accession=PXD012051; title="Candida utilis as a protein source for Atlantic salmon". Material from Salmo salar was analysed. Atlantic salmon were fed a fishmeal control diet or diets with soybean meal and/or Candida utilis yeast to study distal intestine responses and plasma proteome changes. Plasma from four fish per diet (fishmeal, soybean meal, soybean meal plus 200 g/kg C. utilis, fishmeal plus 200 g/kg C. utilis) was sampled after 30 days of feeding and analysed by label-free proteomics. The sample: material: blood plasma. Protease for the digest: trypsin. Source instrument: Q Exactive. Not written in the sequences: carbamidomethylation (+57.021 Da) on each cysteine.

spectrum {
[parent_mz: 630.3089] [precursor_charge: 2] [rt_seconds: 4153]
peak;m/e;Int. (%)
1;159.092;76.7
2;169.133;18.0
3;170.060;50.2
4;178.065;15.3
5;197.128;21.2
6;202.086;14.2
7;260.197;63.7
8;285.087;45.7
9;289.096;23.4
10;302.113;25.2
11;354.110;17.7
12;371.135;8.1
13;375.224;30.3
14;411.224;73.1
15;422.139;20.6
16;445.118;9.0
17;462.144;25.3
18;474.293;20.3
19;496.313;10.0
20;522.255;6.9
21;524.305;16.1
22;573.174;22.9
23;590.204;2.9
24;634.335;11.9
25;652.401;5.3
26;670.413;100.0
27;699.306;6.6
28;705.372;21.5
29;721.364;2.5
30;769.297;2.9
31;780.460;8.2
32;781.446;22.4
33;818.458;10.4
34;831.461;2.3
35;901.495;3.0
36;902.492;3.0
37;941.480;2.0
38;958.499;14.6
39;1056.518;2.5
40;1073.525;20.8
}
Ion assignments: 260.197 = y2 +IK, 375.224 = y3 +D, 474.293 = y4 +V, 670.413 = y6 +PV, 958.499 = y8 +CQ, 1073.525 = y9 +D, 302.113 = b2 +WD, 462.144 = b3 +C, 590.204 = b4 +Q, 652.401 = y6-H2O, 780.460 = y7-H2O, 781.446 = y7-NH3, 941.480 = y8-NH3, 573.174 = b4-NH3, 769.297 = b6-NH3, 169.133 = internal-PV-CO, 197.128 = internal-PV, 289.096 = internal-CQ, 411.224 = internal-PVVD, 524.305 = internal-PVVDI, 159.092 = Imm-W
Suggested sequence: WDCQPVVDIK
Certainty: 0.99
Mods: only the fixed ones; Precursor error: +1.3 ppm; Bond coverage: 7 of 9; Protein: Fish-egg lectin isoform X1 (fel, A0ABM3F1X3); Location: 20-29; Neutral mass: 1258.603 Da; Termini: one end was not made by the enzyme